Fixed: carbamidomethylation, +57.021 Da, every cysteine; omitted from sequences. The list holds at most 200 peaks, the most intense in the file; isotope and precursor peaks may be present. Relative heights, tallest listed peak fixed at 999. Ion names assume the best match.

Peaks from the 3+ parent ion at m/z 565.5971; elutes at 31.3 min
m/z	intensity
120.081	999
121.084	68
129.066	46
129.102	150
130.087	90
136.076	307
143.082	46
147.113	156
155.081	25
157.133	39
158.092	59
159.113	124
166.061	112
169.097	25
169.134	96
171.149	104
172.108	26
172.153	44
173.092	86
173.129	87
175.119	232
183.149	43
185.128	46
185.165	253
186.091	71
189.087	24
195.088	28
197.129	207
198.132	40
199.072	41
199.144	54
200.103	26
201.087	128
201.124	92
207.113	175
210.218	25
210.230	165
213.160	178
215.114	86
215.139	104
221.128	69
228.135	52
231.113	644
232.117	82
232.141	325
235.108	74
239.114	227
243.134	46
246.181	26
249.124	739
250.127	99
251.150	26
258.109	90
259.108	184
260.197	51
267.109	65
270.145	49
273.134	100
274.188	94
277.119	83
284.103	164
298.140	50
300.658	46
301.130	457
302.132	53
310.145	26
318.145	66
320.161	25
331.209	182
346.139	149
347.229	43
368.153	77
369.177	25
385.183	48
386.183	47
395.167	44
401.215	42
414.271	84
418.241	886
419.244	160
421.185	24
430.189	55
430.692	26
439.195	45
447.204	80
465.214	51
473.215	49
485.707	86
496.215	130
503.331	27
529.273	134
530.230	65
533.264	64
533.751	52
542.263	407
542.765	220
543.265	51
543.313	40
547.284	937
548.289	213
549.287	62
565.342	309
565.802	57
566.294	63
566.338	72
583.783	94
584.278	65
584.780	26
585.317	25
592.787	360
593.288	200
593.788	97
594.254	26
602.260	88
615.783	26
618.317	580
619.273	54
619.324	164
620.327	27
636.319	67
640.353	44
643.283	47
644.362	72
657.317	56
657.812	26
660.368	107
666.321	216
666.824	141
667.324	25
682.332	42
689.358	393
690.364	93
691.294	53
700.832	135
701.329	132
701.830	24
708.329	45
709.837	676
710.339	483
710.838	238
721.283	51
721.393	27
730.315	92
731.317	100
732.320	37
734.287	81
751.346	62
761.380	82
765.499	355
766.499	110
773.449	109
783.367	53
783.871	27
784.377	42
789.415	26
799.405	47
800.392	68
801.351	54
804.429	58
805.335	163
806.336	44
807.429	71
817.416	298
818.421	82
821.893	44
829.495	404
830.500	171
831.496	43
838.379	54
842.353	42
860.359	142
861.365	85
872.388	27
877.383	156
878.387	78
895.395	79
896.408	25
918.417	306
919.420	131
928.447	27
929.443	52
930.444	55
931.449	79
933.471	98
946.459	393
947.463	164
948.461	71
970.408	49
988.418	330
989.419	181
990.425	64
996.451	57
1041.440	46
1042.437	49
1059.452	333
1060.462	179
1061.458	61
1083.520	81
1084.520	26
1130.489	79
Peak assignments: 120.081 imm. F, 121.084 imm. F isotope, 143.082 AA internal, 158.092 y1-NH3, 172.108 QA-CO internal, 173.092 AE-CO internal, 175.119 y1, 200.103 QA internal, 201.087 AE internal, 207.113 FS-CO internal, 215.114 y2-NH3, 232.141 y2, 235.108 FS internal, 239.114 TH internal, 249.124 a2, 250.127 a2 isotope, 258.109 EQ internal, 259.108 b2-H2O, 267.109 HE internal, 277.119 b2, 300.658 y6-H2O 2+, 331.209 y3, 346.139 b3-H2O, 386.183 FTH internal, 395.167 HEQ internal, 401.215 y4-NH3, 418.241 y4, 419.244 y4 isotope, 473.215 SFTH internal, 496.215 THEQ internal, 529.273 y5-H2O, 530.230 b9-H2O 2+, 533.751 y10-NH3 2+, 542.263 y10 2+, 542.765 y10 2+ isotope, 543.265 y10 2+ 2nd isotope, 547.284 y5, 548.289 y5 isotope, 549.287 y5 2nd isotope, 583.783 y11-H2O 2+, 592.787 y11 2+, 593.288 y11 2+ isotope, 593.788 y11 2+ 2nd isotope, 594.254 b5-H2O, 618.317 y6, 619.324 y6 isotope, 620.327 y6 2nd isotope, 657.317 y12-H2O 2+, 666.321 y12 2+, 666.824 y12 2+ isotope, 667.324 y12 2+ 2nd isotope, 689.358 y7, 690.364 y7 isotope, 700.832 y13-H2O 2+, 701.329 y13-H2O 2+ isotope, 701.830 y13-H2O 2+ 2nd isotope, 709.837 y13 2+, 710.339 y13 2+ isotope, 710.838 y13 2+ 2nd isotope, 731.317 b6-H2O, 732.320 b6-H2O isotope, 783.367 y14 2+, 783.871 y14 2+ isotope, 784.377 y14 2+ 2nd isotope, 799.405 y8-H2O, 800.392 y8-NH3, 817.416 y8, 818.421 y8 isotope, 860.359 b7-H2O, 861.365 b7-H2O isotope, 928.447 y9-H2O, 946.459 y9, 947.463 y9 isotope, 948.461 y9 2nd isotope, 988.418 b8-H2O, 989.419 b8-H2O isotope, 990.425 b8-H2O 2nd isotope, 1059.452 b9-H2O, 1060.462 b9-H2O isotope, 1061.458 b9-H2O 2nd isotope, 1083.520 y10, 1084.520 y10 isotope, 1130.489 b10-H2O
Putative peptide: EFSFTHEQAAESVGR, probability 99%
Chemical formula: C73H107N21O26 | Calculated monoisotopic mass: 1693.7696 Da | Share of listed intensity explained: 59% | Cleavages seen: 14 of 14 | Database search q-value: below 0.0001 | Protein's organism: Cupriavidus necator | Observed mass: 1693.769 Da | Residues the ladder does not order: none

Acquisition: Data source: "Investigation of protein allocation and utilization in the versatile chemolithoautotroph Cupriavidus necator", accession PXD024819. The sample under study is from Cupriavidus necator H16. Conditions of this sample: strain: H16 (DSM 428); genome: GCA_000009285.2; material: whole cells; setting: chemostat steady state; medium: minimal medium, ammonium limitation (fructose carbon source); dilution rate: 0.25 per hour. Protease: trypsin. Acquisition details: instrument Q Exactive HF, fragmentation HCD.